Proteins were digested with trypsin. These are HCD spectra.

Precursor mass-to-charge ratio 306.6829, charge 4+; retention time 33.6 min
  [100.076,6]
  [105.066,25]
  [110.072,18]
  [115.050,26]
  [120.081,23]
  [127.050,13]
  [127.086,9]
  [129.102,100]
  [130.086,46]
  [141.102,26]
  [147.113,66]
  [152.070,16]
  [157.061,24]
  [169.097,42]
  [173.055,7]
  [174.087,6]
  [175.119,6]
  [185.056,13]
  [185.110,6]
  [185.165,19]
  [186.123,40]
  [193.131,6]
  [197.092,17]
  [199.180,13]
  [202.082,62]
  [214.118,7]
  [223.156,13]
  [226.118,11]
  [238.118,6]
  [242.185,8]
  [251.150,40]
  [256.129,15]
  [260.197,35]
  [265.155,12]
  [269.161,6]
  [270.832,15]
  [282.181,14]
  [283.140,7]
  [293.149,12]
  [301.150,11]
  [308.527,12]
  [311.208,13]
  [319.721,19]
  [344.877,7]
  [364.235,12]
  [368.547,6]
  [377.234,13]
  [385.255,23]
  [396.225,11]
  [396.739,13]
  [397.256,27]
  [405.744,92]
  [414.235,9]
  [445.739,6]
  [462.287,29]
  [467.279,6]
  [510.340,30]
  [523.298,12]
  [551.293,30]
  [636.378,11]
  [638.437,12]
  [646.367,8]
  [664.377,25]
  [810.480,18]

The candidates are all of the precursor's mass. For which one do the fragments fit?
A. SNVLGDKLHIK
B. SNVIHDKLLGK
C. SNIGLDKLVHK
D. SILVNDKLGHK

Candidate A. Matched fragment ions of the b and y series: 15 for A, 10 for B, 2 for C and 1 for D.

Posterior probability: 99%
What each peak is: 129.102 [y1-H2O], 405.744 [y7++], 147.113 [y1], 202.082 [b2], 130.086 [y1-NH3], 251.150 [int. LH], 186.123 [int. NV-CO], 260.197 [y2], 510.340 [y4], 462.287 [y8++], 397.256 [y3], 319.721 [y5++], 110.072 [imm. H], 810.480 [y7], 270.832 [y7+++], 311.208 [y5-NH3++], 223.156 [int. LH-CO], 185.056 [b2-NH3], 377.234 [y6++], 396.739 [y7-H2O++], 364.235 [int. LHI], 308.527 [y8+++], 638.437 [y5], 301.150 [b3], 396.225 [b4-H2O], 414.235 [b4], 242.185 [y2-H2O], 283.140 [b3-H2O], 214.118 [int. NV], 173.055 [int. GD], 174.087 [a2]